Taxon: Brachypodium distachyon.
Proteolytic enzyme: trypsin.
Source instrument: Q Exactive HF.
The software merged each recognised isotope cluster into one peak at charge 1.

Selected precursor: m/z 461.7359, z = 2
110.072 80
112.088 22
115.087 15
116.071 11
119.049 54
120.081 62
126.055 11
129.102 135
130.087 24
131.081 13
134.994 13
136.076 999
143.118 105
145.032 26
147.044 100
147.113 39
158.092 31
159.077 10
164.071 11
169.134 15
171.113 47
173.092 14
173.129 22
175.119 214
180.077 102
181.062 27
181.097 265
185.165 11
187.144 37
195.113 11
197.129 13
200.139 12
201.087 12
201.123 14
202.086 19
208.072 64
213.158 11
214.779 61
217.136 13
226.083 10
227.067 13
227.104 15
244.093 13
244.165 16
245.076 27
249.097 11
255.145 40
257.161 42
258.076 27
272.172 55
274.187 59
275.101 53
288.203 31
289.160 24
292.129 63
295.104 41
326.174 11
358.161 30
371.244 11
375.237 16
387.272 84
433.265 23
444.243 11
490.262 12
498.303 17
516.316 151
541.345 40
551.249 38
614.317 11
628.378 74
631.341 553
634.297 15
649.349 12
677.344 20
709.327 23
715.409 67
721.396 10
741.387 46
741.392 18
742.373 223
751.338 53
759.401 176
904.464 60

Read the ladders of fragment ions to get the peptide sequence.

Since the precursor at m/z 461.7359 has charge 2+, its neutral mass is 921.457 Da.

With water plus a proton (19.018) as the starting point, the y ladder from the C-terminus reads:
y1 175.119: +156.101 = R
y2 274.187: +99.068 = V
y3 387.272: +113.085 = L/I
y4 516.316: +129.044 = E
y5 631.341: +115.025 = D
y6 759.401: +128.060 = Q
Last y ion to MH+: 163.06 = Y

The matched peptide is YQDEIVR, calculated mass 921.456 Da. These steps cannot tell L from I.

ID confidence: near certain, 99%
Marked peaks:
175.119	y1
274.187	y2
387.272	y3
516.316	y4
631.341	y5
759.401	y6
292.129	b2
158.092	y1-NH3
257.161	y2-NH3
498.303	y4-H2O
614.317	y5-NH3
741.387	y6-H2O
742.373	y6-NH3
275.101	b2-NH3
185.165	int. IV-CO
213.158	int. IV
227.067	int. DE-H2O
244.093	int. QD
245.076	int. DE
358.161	int. DEI
112.088	imm. R-NH3
136.076	imm. Y